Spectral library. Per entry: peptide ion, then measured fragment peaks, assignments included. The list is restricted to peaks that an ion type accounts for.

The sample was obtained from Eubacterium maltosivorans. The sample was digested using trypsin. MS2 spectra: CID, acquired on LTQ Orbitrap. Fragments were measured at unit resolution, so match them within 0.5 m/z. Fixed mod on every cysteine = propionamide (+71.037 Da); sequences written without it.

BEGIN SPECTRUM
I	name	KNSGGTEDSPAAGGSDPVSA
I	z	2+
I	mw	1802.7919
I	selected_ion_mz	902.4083
|m/z|intensità|assegnazione|
|:---|:---|:---|
|373.29|609|y4|
|488.12|936|y5|
|575.34|1254|y6|
|689.26|1145|y8|
|760.05|1291|y9|
|772.40|421|b8-17|
|789.41|1456|b8|
|790.49|461|b8 isotope|
|814.60|9999|b18^2|
|849.03|4948|b19-18^2|
|876.18|2937|b9|
|893.56|864|parent-18^2|
|928.51|2610|y11|
|1015.46|1332|y12|
|1115.28|3935|b12|
|1229.58|912|b14|
|1259.28|957|y14|
|1431.57|5834|b16|
|1432.45|2182|b16 isotope|
END SPECTRUM
Confidence: secure